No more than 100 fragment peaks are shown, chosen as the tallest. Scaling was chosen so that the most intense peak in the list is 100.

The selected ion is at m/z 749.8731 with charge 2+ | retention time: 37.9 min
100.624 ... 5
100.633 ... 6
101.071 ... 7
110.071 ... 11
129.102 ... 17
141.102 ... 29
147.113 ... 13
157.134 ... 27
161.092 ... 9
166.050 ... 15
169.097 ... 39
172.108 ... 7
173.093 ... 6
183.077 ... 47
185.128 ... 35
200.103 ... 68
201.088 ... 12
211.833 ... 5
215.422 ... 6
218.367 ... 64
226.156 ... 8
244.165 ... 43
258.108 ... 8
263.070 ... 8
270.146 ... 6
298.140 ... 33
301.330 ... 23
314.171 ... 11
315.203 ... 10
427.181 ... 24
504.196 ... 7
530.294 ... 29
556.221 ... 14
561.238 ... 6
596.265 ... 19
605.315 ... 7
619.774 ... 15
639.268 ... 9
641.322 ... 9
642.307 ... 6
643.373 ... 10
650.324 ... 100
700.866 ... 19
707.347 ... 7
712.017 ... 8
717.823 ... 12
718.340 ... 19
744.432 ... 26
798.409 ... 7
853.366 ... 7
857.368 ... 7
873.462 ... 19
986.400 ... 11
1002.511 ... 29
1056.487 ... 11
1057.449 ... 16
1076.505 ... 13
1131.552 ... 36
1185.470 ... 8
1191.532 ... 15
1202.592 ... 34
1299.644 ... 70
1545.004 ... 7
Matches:
* AQPAEEETLSQAPK | secure, 99%
Mods: none
Elemental formula: C63H103N17O25
Mass error: +0.4 ppm
Bonds covered: 12 of 13
Species: Mus musculus
Neutral mass: 1497.732 Da
Order not fixed by the main ion series: A1-Q2
Labelled peaks:
101.071 immonium Q
129.102 y1-H2O
141.102 PA-CO internal
147.113 y1
169.097 PA internal
172.108 a2
173.093 AE-CO internal
183.077 b2-NH3
200.103 b2
201.088 AE internal
226.156 y2-H2O
244.165 y2
298.140 PAE internal
315.203 y3
427.181 PAEE internal
530.294 y5
641.322 y12-H2O 2+
643.373 y6
650.324 y12 2+
744.432 y7
873.462 y8
1002.511 y9
1056.487 b10
1131.552 y10
1202.592 y11
1299.644 y12

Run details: Taxonomy: Mus musculus. The proteins had been digested by trypsin. MS instrument: Q Exactive HF | fragmentation: HCD.